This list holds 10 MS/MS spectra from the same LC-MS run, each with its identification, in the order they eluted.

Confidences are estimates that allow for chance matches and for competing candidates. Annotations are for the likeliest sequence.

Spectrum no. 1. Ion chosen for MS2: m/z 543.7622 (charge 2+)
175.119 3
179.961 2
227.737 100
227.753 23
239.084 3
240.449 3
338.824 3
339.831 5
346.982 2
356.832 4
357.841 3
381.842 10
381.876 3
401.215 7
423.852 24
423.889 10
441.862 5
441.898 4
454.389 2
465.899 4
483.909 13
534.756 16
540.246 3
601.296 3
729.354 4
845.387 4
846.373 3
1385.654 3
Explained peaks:
* 175.12 = y1 +R
* 401.22 = y3 +PE
* 601.30 = y5 +AE
* 729.35 = y6 +Q
* 540.25 = b5-NH3
* 534.76 = precursor-H2O++
Rank 1: QQTQAEPER
Probability: 0.90
Monoisotopic mass: 1085.5102 Da
Error: -0.3 ppm

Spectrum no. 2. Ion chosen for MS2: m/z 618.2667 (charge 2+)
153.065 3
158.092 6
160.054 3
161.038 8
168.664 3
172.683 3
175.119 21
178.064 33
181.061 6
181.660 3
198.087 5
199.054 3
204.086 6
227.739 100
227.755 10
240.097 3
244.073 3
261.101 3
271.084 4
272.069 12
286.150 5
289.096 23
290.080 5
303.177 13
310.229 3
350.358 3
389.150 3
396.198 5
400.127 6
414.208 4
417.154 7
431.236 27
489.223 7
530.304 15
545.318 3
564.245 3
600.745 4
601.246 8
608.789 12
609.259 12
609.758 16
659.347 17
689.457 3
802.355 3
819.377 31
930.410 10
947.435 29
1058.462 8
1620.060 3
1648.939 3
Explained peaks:
* 175.12 = y1 +R
* 303.18 = y2 +Q
* 431.24 = y3 +Q
* 530.30 = y4 +V
* 659.35 = y5 +E
* 819.38 = y6 +C[Carbamidomethyl]
* 947.44 = y7 +Q
* 289.10 = b2 +C[Carbamidomethyl]Q
* 417.15 = b3 +Q
* 158.09 = y1-NH3
* 286.15 = y2-NH3
* 414.21 = y3-NH3
* 802.36 = y6-NH3
* 930.41 = y7-NH3
* 1058.46 = y8-NH3
* 271.08 = b2-H2O
* 272.07 = b2-NH3
* 400.13 = b3-NH3
* 261.10 = a2
* 609.26 = precursor-H2O++
* 609.76 = precursor-NH3++
* 290.08 = int C[Carbamidomethyl]E
* 389.15 = int C[Carbamidomethyl]EV
Rank 1: C[Carbamidomethyl]QQC[Carbamidomethyl]EVQQR
Probability: 0.99
Monoisotopic mass: 1234.5183 Da
Error: +0.5 ppm

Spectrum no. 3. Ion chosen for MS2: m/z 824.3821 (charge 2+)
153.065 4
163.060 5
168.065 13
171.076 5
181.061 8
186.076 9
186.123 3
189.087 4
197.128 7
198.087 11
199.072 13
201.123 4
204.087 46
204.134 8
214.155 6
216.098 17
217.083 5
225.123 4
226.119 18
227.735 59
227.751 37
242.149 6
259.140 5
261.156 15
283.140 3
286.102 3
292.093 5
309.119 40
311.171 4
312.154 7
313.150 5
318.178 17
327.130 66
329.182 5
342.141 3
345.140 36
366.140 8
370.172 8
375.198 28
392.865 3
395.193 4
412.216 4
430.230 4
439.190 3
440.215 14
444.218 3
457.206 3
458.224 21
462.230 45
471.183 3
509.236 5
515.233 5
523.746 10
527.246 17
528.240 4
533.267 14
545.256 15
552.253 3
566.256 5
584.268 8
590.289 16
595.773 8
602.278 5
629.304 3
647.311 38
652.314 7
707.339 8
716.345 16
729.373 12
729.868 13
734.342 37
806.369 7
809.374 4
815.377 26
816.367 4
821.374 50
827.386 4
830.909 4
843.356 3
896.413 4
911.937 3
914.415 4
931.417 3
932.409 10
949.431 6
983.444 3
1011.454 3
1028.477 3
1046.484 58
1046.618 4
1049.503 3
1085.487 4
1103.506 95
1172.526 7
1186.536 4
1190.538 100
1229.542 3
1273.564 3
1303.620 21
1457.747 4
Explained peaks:
* 204.13 = y2 +GK
* 261.16 = y3 +G
* 318.18 = y4 +G
* 375.20 = y5 +G
* 462.23 = y6 +S
* 533.27 = y7 +A
* 590.29 = y8 +G
* 647.31 = y9 +G
* 734.34 = y10 +S
* 821.37 = y11 +S
* 949.43 = y12 +Q
* 1046.48 = y13 +P
* 523.75 = y13++
* 1103.51 = y14 +G
* 552.25 = y14++
* 1190.54 = y15 +S
* 595.77 = y15++
* 1303.62 = y16 +L
* 652.31 = y16++
* 716.35 = y17++ +Q
* 217.08 = b2 +ES
* 345.14 = b3 +Q
* 458.22 = b4 +L
* 545.26 = b5 +S
* 602.28 = b6 +G
* 827.39 = b8 +PQ
* 914.42 = b9 +S
* 1186.54 = b13
* 1273.56 = b14 +S
* 186.12 = y2-H2O
* 444.22 = y6-H2O
* 629.30 = y9-H2O
* 931.42 = y12-H2O
* 932.41 = y12-NH3
* 1028.48 = y13-H2O
* 515.23 = y13-NH3++
* 1085.49 = y14-H2O
* 1172.53 = y15-H2O
* 707.34 = y17-H2O++
* 199.07 = b2-H2O
* 327.13 = b3-H2O
* 440.22 = b4-H2O
* 527.25 = b5-H2O
* 584.27 = b6-H2O
* 809.37 = b8-H2O
* 896.41 = b9-H2O
* 983.44 = b10-H2O
* 189.09 = a2
* 430.23 = a4
* 815.38 = precursor-H2O++
* 198.09 = int SQ-H2O
* 201.12 = int LS
* 214.16 = int QL-CO
* 216.10 = int SQ
* 226.12 = int PQ
* 242.15 = int QL
* 283.14 = int GPQ
* 311.17 = int SQL-H2O
* 313.15 = int PQS
* 329.18 = int SQL
* 370.17 = int SGPQ
* 457.21 = int PQSSG
Rank 1: ESQLSGPQSSGGASGGGGK
Probability: 0.99
Monoisotopic mass: 1646.7496 Da
Error: +0.0 ppm

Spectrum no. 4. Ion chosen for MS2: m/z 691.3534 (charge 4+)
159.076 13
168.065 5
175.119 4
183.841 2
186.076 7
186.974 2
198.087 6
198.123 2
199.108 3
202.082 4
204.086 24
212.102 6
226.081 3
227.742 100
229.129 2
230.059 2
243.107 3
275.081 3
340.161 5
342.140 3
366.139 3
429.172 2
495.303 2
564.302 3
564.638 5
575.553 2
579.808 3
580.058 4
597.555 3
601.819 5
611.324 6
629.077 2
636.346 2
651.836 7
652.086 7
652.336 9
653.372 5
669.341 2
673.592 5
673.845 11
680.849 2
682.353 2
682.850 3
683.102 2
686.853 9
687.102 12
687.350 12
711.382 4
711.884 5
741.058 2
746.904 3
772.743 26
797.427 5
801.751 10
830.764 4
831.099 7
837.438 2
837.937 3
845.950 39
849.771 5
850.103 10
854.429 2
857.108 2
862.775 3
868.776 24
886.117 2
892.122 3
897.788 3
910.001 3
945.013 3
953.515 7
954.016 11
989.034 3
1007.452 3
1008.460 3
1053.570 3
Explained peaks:
* 175.12 = y1 +R
* 653.37 = y6
* 611.32 = y11++
* 711.38 = y13++ +SL
* 746.90 = y14++ +A
* 797.43 = y15++ +T
* 845.95 = y16++ +P
* 564.30 = y16+++
* 910.00 = y17++ +K
* 953.52 = y18++ +S
* 989.03 = y19++ +A
* 772.74 = y22+++ +PNQ
* 830.76 = y24+++ +SS
* 849.77 = y25+++ +G
* 868.78 = y26+++ +G
* 651.84 = y26++++
* 897.79 = y27+++ +S
* 673.59 = y27++++
* 159.08 = b2 +AS
* 636.35 = y6-NH3
* 837.44 = y16-NH3++
* 198.09 = b3-H2O
* 342.14 = b5-H2O
* 429.17 = b6-H2O
* 686.85 = precursor-H2O++++
* 687.10 = precursor-NH3++++
* 202.08 = int SGG
* 340.16 = int PNQ
* 564.64 = y16+++ isotope
* 652.09 = y26++++ isotope
* 652.34 = y26++++ 2nd isotope
* 673.85 = y27++++ isotope
* 687.35 = precursor-NH3++++ isotope
* 711.88 = y13++ isotope
* 831.10 = y24+++ isotope
* 837.94 = y16-NH3++ isotope
* 850.10 = y25+++ isotope
* 954.02 = y18++ isotope
Rank 1: ASGGSSPNQASKPTASLSSHTRPPVQGR
Probability: 0.99
Monoisotopic mass: 2761.3856 Da
Error: -0.4 ppm

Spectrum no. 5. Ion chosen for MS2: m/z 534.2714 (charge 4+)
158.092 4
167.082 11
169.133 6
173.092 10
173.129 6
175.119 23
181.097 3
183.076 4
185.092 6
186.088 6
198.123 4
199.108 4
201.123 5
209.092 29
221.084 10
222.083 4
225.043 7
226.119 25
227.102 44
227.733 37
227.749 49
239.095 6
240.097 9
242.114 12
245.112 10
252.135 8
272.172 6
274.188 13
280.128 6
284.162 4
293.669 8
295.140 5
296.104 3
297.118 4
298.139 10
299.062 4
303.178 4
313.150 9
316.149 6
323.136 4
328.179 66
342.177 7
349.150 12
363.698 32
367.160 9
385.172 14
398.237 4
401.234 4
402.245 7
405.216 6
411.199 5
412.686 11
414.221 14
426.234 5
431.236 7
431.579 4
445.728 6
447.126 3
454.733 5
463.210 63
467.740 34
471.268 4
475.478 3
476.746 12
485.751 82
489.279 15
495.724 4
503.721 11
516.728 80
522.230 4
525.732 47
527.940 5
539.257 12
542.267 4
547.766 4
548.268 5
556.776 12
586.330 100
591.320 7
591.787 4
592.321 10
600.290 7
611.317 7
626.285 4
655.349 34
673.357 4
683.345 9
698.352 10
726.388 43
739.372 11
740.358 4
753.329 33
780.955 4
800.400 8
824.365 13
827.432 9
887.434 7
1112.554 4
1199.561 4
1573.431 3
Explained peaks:
* 175.12 = y1 +R
* 303.18 = y2 +Q
* 431.24 = y3 +Q
* 800.40 = y7
* 887.43 = y8 +S
* 1112.55 = y10 +PQ
* 556.78 = y10++
* 600.29 = y11++ +S
* 698.35 = y13++ +PV
* 201.12 = b2 +LS
* 426.23 = b4 +PQ
* 611.32 = b6 +GQ
* 739.37 = b7 +Q
* 158.09 = y1-NH3
* 542.27 = y4-NH3
* 547.77 = y10-H2O++
* 548.27 = y10-NH3++
* 173.13 = a2
* 398.24 = a4
Rank 1: LSPQGQQPVSPQSGSPQQQR
Probability: 0.90
Monoisotopic mass: 2133.0563 Da
Error: +0.1 ppm

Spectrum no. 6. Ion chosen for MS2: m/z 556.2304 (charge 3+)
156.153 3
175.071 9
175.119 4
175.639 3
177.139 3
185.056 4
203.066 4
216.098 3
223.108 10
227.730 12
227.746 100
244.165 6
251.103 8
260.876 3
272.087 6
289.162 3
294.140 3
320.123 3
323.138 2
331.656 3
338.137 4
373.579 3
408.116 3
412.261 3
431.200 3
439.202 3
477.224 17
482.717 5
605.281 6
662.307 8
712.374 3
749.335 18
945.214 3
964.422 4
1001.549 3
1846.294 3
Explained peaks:
* 175.12 = y1 +R
* 289.16 = y2 +N
* 477.22 = y4 +GM
* 605.28 = y5 +Q
* 662.31 = y6 +G
* 331.66 = y6++
* 749.34 = y7 +S
* 439.20 = y8++ +Q
* 964.42 = y9 +S
* 482.72 = y9++
* 203.07 = b2 +DS
* 323.14 = y6-NH3++
* 185.06 = b2-H2O
* 272.09 = b3-H2O
* 175.07 = a2
* 320.12 = int SSY-H2O
* 338.14 = int SSY
Rank 1: DSSYSYSQSGQGMNR
Probability: 0.99
Monoisotopic mass: 1665.6689 Da
Error: +0.3 ppm

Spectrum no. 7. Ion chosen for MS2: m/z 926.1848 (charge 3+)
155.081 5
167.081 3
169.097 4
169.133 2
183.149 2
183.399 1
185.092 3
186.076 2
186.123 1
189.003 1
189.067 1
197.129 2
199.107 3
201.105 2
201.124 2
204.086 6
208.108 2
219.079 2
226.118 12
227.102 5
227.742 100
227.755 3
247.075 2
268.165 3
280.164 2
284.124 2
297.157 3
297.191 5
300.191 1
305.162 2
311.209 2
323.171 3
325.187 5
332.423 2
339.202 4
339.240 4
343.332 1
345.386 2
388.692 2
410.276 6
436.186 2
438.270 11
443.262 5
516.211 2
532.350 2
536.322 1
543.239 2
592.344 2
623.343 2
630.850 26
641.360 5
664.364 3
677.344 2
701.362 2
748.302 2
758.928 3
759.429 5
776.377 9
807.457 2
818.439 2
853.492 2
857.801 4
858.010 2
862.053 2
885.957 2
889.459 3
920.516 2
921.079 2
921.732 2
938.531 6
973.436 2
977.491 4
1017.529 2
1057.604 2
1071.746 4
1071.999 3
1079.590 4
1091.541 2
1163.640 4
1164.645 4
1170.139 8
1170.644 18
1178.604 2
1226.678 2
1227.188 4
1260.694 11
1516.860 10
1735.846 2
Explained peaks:
* 443.26 = y4
* 641.36 = y6 +PT
* 938.53 = y9 +PSL
* 1163.64 = y11 +PQ
* 1260.69 = y12 +P
* 630.85 = y12++
* 1170.14 = y22++
* 1226.68 = y23++ +L
* 155.08 = b2 +GP
* 226.12 = b3 +A
* 325.19 = b4 +V
* 438.27 = b5 +L
* 664.36 = b7 +PE
* 1516.86 = b15
* 758.93 = b15++
* 807.46 = b16++ +P
* 623.34 = y6-H2O
* 208.11 = b3-H2O
* 297.19 = a4
* 410.28 = a5
* 920.52 = precursor-NH3+++
* 268.17 = int PAV
* 297.16 = int PQA
* 323.17 = int PPQ
* 339.24 = int PLK
* 759.43 = b15++ isotope
* 1164.65 = y11 isotope
* 1170.64 = y22++ isotope
* 1227.19 = y23++ isotope
Rank 1: GPAVLPEPLKPQAAFPPQPSLPTPAQK
Probability: 0.90
Monoisotopic mass: 2775.5323 Da
Error: +0.1 ppm

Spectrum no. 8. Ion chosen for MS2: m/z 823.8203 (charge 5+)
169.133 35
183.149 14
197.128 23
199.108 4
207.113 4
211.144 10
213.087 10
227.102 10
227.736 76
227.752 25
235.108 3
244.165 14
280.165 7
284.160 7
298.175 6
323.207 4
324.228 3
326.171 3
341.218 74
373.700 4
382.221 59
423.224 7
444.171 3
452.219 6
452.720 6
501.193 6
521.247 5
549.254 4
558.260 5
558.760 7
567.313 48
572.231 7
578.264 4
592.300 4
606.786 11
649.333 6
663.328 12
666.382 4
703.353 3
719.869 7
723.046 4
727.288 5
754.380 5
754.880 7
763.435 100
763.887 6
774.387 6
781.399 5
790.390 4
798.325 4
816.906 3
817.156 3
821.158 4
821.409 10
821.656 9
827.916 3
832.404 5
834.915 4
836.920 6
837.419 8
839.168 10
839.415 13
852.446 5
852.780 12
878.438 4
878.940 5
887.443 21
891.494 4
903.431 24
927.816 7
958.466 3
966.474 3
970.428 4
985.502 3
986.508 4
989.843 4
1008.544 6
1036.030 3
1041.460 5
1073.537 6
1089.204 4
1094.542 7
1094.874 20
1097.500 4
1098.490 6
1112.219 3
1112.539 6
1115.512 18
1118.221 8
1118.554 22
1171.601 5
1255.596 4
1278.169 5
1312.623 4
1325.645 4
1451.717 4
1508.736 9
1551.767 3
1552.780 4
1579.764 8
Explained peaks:
* 244.17 = y2 +PK
* 341.22 = y3 +P
* 567.31 = y5 +PE
* 284.16 = y5++
* 666.38 = y6 +V
* 763.44 = y7 +P
* 382.22 = y7++
* 891.49 = y9 +GA
* 966.47 = y19++
* 1073.54 = y21++ +TL
* 1171.60 = y23++ +PV
* 781.40 = y23+++
* 521.25 = b5
* 578.26 = b6 +G
* 774.39 = b8 +PV
* 903.43 = b9 +E
* 452.22 = b9++
* 1115.51 = b11 +PD
* 558.26 = b11++
* 606.79 = b12++ +P
* 1325.65 = b13 +I
* 663.33 = b13++
* 719.87 = b14++ +L
* 836.92 = b16++ +SF
* 887.44 = b17++ +T
* 985.50 = b19++ +PV
* 1036.03 = b20++ +T
* 1278.17 = b24++
* 852.45 = b24+++
* 927.82 = b26+++ +PE
* 1094.54 = b32+++
* 1118.22 = b33+++ +A
* 323.21 = y3-H2O
* 1097.50 = b11-H2O
* 1098.49 = b11-NH3
* 549.25 = b11-H2O++
* 1508.74 = b15-NH3
* 754.38 = b15-H2O++
* 827.92 = b16-H2O++
* 878.44 = b17-H2O++
* 169.13 = int PV-CO
* 183.15 = int PI-CO
* 197.13 = int PV
* 199.11 = int TP
* 207.11 = int SF-CO
* 211.14 = int PI
* 213.09 = int PD
* 227.10 = int EP
* 235.11 = int SF
* 280.17 = int TPV-H2O
* 298.18 = int TPV
* 324.23 = int PIL
* 326.17 = int PVE
* 423.22 = int PVEP
* 444.17 = int PSSGD
* 501.19 = int PSSGDG
* 452.72 = b9++ isotope
* 558.76 = b11++ isotope
* 754.88 = b15-H2O++ isotope
* 837.42 = b16++ isotope
* 852.78 = b24+++ isotope
* 878.94 = b17-H2O++ isotope
* 1094.87 = b32+++ isotope
* 1118.55 = b33+++ isotope
Rank 1: APSHQGPVEPDPILSFTPVTLQSRPEPSSGDGAPVPEPPK
Probability: 0.99
Monoisotopic mass: 4114.0647 Da
Error: +0.1 ppm

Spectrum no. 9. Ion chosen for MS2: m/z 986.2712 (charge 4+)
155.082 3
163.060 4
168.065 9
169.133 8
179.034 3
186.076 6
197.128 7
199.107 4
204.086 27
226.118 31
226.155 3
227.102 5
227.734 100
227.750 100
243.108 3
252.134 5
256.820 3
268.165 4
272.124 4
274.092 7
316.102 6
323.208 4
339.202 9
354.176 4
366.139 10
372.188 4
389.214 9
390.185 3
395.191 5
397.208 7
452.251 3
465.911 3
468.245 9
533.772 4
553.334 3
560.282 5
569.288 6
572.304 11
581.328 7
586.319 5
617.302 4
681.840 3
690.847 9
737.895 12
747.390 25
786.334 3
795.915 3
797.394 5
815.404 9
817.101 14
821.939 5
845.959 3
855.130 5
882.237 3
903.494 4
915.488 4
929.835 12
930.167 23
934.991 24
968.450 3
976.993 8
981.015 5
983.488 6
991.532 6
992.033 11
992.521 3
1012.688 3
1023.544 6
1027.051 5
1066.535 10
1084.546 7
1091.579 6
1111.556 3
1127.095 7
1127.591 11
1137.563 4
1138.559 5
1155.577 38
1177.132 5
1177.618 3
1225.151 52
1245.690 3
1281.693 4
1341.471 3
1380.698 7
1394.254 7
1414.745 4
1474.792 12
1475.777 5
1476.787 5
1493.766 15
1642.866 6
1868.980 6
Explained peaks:
* 572.30 = y5
* 1023.54 = y10
* 1474.79 = y14
* 737.90 = y14++
* 1642.87 = y16 +PA
* 821.94 = y16++
* 1868.98 = y18 +PE
* 934.99 = y18++
* 991.53 = y19++ +L
* 1027.05 = y20++ +A
* 1091.58 = y21++ +E
* 1127.10 = y22++ +A
* 1225.15 = y24++ +PV
* 817.10 = y24+++
* 1281.69 = y25++ +L
* 1394.25 = y27++ +PQ
* 929.84 = y27+++
* 560.28 = b5
* 617.30 = b6 +G
* 815.40 = b8 +PT
* 983.49 = b10 +PA
* 1084.55 = b11 +T
* 1155.58 = b12 +A
* 1380.70 = b14 +PQ
* 690.85 = b14++
* 1493.77 = b15 +L
* 747.39 = b15++
* 795.92 = b16++ +P
* 981.02 = b20++
* 797.39 = b8-H2O
* 1066.54 = b11-H2O
* 533.77 = b11-H2O++
* 1137.56 = b12-H2O
* 1138.56 = b12-NH3
* 569.29 = b12-H2O++
* 681.84 = b14-H2O++
* 1475.78 = b15-H2O
* 1127.59 = a12
* 155.08 = int GP
* 169.13 = int PV-CO
* 197.13 = int PV
* 199.11 = int PT
* 226.12 = int PQ
* 226.16 = int PK
* 227.10 = int PE
* 268.17 = int PVA
* 272.12 = int AEA
* 323.21 = int PPK
* 339.20 = int PQL
* 395.19 = int PEPA
* 397.21 = int PVAE
* 452.25 = int PPKE
* 468.25 = int LPEQ
* 581.33 = int PVAEAL
* 930.17 = y27+++ isotope
* 992.03 = y19++ isotope
* 1476.79 = b15-H2O isotope
Rank 1: [Gln->pyro-Glu]-QPTLHGPTPATAPQLPVAEALPEPAPPKEPSGPLPEQAK
Probability: 0.90
Monoisotopic mass: 3941.0575 Da
Error: -0.4 ppm

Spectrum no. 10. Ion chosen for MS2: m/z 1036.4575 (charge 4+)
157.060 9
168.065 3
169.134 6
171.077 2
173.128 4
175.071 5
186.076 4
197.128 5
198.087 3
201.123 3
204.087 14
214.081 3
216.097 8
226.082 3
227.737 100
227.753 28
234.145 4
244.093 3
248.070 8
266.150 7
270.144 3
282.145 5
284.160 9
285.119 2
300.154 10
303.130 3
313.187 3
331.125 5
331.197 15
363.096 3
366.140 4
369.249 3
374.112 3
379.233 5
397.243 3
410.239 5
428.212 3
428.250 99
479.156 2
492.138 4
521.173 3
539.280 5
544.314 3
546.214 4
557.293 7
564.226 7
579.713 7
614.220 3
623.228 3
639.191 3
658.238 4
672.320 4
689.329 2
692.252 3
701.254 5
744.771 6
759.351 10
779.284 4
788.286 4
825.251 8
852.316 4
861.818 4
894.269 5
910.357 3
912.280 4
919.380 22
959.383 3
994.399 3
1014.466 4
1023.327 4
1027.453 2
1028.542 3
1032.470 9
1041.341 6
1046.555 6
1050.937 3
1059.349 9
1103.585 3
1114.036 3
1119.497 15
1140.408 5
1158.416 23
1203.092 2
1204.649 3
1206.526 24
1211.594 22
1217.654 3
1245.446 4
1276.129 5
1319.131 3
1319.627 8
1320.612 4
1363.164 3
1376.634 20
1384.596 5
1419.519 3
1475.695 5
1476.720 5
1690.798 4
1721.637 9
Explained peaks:
* 234.15 = y2 +SK
* 331.20 = y3 +P
* 428.25 = y4 +P
* 557.29 = y5 +E
* 672.32 = y6 +D
* 759.35 = y7 +S
* 919.38 = y8 +C[Carbamidomethyl]
* 1032.47 = y9 +L
* 1119.50 = y10 +S
* 1206.53 = y11 +S
* 1319.63 = y12 +L
* 1376.63 = y13 +G
* 1475.70 = y14 +V
* 1690.80 = y16 +SQ
* 1211.59 = y23++
* 1319.13 = y25++ +SQ
* 248.07 = b2 +SC[Carbamidomethyl]
* 479.16 = b5 +GSS
* 639.19 = b6 +C[Carbamidomethyl]
* 825.25 = b8 +AD
* 912.28 = b9 +S
* 1059.35 = b10 +F
* 1158.42 = b11 +V
* 1245.45 = b12 +S
* 1419.52 = b14 +SS
* 1721.64 = b17 +SSQ
* 313.19 = y3-H2O
* 410.24 = y4-H2O
* 539.28 = y5-H2O
* 270.14 = y5-H2O++
* 1014.47 = y9-H2O
* 1203.09 = y23-NH3++
* 374.11 = b4-H2O
* 894.27 = b9-H2O
* 1041.34 = b10-H2O
* 1140.41 = b11-H2O
* 157.06 = int SS-H2O
* 169.13 = int PV-CO
* 173.13 = int SI-CO
* 175.07 = int SS
* 197.13 = int PV
* 198.09 = int SQ-H2O
* 201.12 = int SI
* 216.10 = int SQ
* 266.15 = int PVS-H2O
* 282.15 = int PPS
* 284.16 = int PVS
* 285.12 = int SSQ-H2O
* 303.13 = int SSQ
* 363.10 = int C[Carbamidomethyl]SD
* 397.24 = int PVSI
* 492.14 = int C[Carbamidomethyl]SDE
* 544.31 = int PVSIF
Rank 1: SC[Carbamidomethyl]GSSC[Carbamidomethyl]ADSFVSSSSSQPVSIFSTSQVGLSSLC[Carbamidomethyl]SDEPPSK
Probability: 0.99
Monoisotopic mass: 4141.8038 Da
Error: -0.7 ppm

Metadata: Cleaved with trypsin. Fragmentation: HCD.